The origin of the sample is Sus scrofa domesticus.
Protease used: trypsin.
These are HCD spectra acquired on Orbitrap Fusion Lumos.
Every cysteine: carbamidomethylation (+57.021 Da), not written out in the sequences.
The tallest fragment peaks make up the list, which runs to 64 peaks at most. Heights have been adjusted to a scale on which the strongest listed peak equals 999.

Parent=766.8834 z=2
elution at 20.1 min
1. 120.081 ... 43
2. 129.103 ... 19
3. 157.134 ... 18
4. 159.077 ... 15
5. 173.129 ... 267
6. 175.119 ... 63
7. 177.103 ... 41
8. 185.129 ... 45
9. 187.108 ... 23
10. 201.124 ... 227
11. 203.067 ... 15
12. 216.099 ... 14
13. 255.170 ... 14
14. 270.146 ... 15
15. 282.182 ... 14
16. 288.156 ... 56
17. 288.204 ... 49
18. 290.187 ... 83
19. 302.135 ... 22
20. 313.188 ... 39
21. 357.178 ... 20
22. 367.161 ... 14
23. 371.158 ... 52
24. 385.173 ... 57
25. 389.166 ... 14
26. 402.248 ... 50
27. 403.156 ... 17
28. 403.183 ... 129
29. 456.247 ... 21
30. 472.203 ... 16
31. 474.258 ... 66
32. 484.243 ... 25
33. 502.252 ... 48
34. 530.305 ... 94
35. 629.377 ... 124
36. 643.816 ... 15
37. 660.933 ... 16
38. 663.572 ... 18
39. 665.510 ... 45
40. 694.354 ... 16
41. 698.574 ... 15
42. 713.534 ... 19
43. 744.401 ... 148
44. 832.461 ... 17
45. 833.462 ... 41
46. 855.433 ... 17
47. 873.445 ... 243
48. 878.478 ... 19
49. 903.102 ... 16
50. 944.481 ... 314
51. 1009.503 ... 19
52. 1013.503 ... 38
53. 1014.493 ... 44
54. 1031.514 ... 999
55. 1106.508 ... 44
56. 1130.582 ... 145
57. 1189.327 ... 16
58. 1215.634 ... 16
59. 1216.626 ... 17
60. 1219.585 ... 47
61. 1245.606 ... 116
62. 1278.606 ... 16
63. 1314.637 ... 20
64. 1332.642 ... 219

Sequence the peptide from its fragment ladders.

Precursor m/z 766.8834, charge 2+, neutral mass 1531.752 Da.

Stepping through the y ions from the C-terminus, beginning from water plus a proton (19.018):
y1 175.119: +156.101 = R
y2 288.204: +113.085 = L/I
y3 402.248: +114.044 = N
y4 530.305: +128.057 = Q
y5 629.377: +99.072 = V
y6 744.401: +115.024 = D
y7 873.445: +129.044 = E
y8 944.481: +71.036 = A
y9 1031.514: +87.033 = S
y10 1130.582: +99.068 = V
y11 1245.606: +115.024 = D
y12 1332.642: +87.036 = S
From the final y ion to the full peptide (MH+): 200.12 = a gap that may be L/I + S, or T + V (this step gives no order)

Take a proton (1.007) as the start and read the b series from the N-terminus:
b2 201.124: +200.117 = a gap that may be L/I + S, or T + V (this step gives no order)
b3 288.156: +87.032 = S
b4 403.183: +115.027 = D
b5 502.252: +99.069 = V

These steps get as far as <gap 200.117>SDVSAEDVQNLR, leaving the gaps open. Each L may be isoleucine.

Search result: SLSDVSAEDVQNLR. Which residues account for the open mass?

SL accounts for the 200.117 gap (calc. 200.116).
Its calculated mass is 1531.748 Da, and the precursor gives 1531.752.

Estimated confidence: high
Fragment matches: 159.077: internal SA; 173.129: a2; 175.119: y1; 187.108: internal VS; 201.124: b2; 203.067: internal SD; 270.146: b3-H2O; 288.156: b3; 288.204: y2; 302.135: internal SDV; 385.173: b4-H2O; 389.166: internal SDVS; 402.248: y3; 403.183: b4; 472.203: internal EDVQ; 474.258: a5; 484.243: b5-H2O; 502.252: b5; 530.305: y4; 629.377: y5; 744.401: y6; 855.433: y7-H2O; 873.445: y7; 944.481: y8; 1013.503: y9-H2O; 1014.493: y9-NH3; 1031.514: y9; 1130.582: y10; 1245.606: y11; 1314.637: y12-H2O; 1332.642: y12